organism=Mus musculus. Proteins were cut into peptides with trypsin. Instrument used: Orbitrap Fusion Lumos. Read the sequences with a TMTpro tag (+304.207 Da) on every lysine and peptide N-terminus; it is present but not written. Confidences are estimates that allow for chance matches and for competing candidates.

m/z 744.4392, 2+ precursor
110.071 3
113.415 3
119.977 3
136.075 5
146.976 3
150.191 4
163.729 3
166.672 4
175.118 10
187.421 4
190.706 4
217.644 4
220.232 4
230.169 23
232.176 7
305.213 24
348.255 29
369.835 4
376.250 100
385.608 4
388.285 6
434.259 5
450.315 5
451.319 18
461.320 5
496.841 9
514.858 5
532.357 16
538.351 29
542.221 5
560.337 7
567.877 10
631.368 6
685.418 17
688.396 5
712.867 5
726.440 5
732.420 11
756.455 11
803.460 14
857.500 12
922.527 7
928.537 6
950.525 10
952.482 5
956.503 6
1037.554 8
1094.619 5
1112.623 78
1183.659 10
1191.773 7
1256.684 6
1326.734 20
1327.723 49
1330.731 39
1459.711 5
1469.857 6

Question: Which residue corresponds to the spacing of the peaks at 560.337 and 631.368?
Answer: The spacing of 71.031 matches alanine (A), whose residue mass is 71.037.

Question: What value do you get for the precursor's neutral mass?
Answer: The m/z less the proton mass (1.00728), all multiplied by 2, is 1486.864 Da.

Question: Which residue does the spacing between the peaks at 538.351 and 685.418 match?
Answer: The interval measures 147.067 and matches phenylalanine (F), residue mass 147.068.

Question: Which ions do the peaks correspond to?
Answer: y1 +K = 451.319; y2 +S = 538.351; y3 +F = 685.418; y4 +A = 756.455; y5 +T = 857.500; y6 +A = 928.537; y8 +PS = 1112.623; b1 +A = 376.250; b3 +PS = 560.337; b4 +A = 631.368; b5 +T = 732.420; b6 +A = 803.460; b7 +F = 950.525; b8 +S = 1037.554; y8-H2O = 1094.619; a1 = 348.255; a7 = 922.527; tag ion = 305.213

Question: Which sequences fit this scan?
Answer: APSATAFSK, 99%

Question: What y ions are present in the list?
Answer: y1, y2, y3, y4, y5, y6 and y8.

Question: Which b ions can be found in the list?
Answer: b1, b3, b4, b5, b6, b7 and b8.

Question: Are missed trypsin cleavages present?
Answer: No.

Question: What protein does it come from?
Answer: Cobl-like 1 (Cobll1, B1AZ26), residues 253 to 261.